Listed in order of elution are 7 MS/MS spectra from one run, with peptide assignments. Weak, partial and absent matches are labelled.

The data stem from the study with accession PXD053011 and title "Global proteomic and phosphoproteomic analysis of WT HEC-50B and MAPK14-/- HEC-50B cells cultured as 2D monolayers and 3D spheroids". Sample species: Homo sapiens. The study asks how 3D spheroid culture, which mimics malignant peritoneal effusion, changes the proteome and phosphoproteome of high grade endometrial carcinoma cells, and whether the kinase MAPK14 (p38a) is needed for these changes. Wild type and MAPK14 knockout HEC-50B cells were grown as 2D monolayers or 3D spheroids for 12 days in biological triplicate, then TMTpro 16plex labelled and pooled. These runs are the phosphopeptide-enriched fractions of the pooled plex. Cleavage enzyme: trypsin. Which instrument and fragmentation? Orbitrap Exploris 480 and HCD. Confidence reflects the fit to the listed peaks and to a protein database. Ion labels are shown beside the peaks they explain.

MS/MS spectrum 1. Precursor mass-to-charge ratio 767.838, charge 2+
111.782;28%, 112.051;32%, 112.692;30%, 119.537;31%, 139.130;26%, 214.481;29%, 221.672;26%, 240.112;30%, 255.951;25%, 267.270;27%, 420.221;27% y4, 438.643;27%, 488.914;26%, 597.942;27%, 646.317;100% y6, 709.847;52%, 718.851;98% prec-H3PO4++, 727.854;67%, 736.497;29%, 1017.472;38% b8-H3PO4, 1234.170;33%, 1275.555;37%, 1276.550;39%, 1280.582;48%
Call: (tmtpro)-DGASSS(ph)PESASR
Probability: 40%
Close rivals: (tmtpro)-DGAS(ph)SSPESASR (confidence 10%); (tmtpro)-DGASS(ph)SPESASR (confidence 10%)

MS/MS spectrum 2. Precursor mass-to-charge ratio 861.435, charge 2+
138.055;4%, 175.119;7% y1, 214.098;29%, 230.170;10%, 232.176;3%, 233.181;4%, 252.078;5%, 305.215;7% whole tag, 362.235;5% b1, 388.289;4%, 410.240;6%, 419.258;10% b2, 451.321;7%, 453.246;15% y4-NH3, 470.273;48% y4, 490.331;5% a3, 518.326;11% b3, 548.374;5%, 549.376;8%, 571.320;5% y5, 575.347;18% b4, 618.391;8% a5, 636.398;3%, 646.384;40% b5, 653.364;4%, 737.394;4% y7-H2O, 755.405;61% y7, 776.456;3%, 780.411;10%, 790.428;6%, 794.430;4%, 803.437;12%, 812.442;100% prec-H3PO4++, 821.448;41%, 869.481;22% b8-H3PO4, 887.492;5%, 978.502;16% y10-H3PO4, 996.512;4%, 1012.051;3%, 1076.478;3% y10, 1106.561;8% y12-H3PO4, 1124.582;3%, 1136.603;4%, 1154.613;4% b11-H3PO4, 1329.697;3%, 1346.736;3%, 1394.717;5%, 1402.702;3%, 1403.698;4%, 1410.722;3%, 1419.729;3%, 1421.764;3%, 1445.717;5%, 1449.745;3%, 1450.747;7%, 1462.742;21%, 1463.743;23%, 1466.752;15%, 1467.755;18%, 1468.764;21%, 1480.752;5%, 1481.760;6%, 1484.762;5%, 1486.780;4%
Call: (tmtpro)-GGVGAPGS(ph)PSTPPTR
Probability: 90%
Close rivals: (tmtpro)-GGVGAPGSPS(ph)TPPTR (confidence 5%)
Calculated mass: 1720.8470 Da
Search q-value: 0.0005
Order not fixed by the main ion series: P6-S8, P9-S10, P12-T14

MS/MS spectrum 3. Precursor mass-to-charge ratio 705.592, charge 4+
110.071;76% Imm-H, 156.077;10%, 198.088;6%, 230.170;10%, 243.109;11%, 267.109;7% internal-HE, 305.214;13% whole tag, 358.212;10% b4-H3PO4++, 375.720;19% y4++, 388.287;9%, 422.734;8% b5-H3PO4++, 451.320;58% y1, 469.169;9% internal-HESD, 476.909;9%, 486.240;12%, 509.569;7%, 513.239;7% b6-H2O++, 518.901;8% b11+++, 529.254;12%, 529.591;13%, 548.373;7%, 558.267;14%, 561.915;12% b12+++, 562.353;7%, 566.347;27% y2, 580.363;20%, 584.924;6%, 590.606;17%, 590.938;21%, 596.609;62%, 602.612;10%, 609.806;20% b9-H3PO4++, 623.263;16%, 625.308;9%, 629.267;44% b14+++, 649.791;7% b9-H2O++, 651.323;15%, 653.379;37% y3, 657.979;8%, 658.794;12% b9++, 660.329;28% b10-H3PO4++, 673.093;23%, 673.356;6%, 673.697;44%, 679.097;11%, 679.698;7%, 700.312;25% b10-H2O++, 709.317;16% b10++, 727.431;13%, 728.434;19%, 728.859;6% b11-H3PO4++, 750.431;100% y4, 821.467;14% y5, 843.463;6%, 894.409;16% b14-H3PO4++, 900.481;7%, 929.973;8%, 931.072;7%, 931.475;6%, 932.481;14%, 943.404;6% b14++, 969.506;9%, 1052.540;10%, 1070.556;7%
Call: (tmtpro)-QRGS(ph)ETGSETHESDLAPSDK(tmtpro)
Probability: 98%
Calculated mass: 2818.3268 Da
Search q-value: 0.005
Order not fixed by the main ion series: Q1-E9, S13-D14

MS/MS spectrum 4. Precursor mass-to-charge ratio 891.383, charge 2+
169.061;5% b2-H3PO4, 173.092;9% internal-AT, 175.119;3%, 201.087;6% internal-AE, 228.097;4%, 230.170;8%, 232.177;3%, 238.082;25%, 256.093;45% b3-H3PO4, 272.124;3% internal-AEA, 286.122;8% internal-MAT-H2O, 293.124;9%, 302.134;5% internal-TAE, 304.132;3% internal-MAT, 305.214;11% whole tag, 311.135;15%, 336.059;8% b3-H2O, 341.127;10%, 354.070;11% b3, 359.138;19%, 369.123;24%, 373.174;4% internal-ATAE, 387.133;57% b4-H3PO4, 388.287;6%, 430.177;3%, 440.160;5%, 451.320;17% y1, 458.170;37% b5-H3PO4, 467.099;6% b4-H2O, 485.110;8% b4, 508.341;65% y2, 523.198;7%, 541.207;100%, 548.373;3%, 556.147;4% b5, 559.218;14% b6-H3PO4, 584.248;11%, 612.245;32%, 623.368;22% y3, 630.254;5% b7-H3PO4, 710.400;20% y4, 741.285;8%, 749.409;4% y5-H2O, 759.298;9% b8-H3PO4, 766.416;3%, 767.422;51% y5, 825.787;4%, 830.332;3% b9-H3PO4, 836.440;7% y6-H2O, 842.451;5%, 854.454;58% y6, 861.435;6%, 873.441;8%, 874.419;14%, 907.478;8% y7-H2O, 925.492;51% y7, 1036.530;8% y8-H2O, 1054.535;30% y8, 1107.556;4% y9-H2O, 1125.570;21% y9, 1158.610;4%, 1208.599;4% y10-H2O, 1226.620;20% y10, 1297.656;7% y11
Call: (ac)-S(ph)GSMATAEASGSDGK(tmtpro)
Probability: 75%
Close rivals: (ac)-SGS(ph)MATAEASGSDGK(tmtpro) (confidence 25%)

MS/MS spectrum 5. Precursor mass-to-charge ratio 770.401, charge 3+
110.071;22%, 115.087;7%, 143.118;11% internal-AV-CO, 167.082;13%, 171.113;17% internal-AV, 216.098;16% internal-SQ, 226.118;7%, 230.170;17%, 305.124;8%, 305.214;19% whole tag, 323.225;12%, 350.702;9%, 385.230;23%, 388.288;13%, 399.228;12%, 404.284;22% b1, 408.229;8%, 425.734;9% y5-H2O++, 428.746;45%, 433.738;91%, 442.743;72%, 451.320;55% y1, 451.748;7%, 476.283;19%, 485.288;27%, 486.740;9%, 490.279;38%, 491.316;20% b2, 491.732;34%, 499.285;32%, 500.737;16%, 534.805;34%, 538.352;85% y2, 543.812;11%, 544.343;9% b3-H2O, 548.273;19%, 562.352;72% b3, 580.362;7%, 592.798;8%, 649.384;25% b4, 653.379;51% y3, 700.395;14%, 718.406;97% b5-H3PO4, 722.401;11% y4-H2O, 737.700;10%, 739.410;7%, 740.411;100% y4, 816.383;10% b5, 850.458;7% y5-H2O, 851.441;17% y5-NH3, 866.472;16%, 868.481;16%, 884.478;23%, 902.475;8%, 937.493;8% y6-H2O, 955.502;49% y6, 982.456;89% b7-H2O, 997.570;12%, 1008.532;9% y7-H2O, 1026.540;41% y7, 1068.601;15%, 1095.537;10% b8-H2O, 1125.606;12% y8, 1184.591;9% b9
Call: (tmtpro)-VSASS(ph)PSLAVASQSDSK(tmtpro)
Probability: 98%
Calculated mass: 2308.1809 Da
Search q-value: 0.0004
Order not fixed by the main ion series: P6-A9, S12-Q13

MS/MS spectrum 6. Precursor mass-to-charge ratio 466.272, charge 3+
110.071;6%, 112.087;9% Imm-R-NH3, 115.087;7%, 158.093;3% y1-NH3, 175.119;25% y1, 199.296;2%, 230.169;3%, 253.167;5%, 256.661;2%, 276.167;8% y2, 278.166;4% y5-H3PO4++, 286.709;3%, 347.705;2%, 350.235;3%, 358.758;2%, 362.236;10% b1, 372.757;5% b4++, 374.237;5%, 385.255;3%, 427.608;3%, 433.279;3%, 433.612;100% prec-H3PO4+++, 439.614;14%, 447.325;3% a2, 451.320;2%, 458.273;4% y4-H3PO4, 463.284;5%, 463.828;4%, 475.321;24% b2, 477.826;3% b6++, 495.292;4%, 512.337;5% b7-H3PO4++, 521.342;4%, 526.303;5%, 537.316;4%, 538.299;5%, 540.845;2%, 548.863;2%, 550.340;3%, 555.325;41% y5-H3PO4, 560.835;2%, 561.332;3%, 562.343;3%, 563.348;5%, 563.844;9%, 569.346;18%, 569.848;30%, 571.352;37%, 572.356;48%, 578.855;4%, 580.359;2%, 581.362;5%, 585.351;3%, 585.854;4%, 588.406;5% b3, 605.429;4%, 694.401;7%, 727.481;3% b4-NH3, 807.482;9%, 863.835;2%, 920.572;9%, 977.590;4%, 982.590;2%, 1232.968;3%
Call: (tmtpro)-GILRPLS(ph)TR
Probability: 98%
Calculated mass: 1395.7924 Da
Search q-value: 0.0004
Order not fixed by the main ion series: P5-L6

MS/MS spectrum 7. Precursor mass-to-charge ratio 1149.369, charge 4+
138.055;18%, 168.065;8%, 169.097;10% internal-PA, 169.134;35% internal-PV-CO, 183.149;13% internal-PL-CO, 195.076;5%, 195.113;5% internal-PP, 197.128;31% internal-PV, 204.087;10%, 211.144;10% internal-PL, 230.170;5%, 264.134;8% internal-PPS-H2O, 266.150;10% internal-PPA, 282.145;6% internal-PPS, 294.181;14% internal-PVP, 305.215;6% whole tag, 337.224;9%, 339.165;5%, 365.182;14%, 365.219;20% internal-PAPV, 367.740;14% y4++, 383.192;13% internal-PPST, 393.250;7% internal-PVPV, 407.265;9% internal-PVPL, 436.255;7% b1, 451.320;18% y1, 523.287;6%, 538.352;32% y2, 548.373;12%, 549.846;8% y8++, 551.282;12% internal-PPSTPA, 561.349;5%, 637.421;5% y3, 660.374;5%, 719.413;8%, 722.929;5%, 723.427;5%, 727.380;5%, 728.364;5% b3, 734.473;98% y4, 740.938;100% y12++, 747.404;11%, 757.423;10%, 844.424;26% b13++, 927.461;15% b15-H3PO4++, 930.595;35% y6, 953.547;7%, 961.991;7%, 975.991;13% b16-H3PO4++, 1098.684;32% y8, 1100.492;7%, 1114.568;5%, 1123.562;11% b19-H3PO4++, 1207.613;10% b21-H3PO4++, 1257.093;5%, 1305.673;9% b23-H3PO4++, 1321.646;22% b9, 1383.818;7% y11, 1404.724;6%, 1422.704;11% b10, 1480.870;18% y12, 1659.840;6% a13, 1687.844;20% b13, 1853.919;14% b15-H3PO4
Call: (tmtpro)-MEYGPRPADTPPAPS(ph)PPPTPAPVPVPLPPSTPAPVPVSK(tmtpro)
Probability: 90%
Calculated mass: 4593.4244 Da
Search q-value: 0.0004
Order not fixed by the main ion series: E2-Y3, G4-D9, P11-A13, P14-L27, P29-T31, P32-A33, P34-V35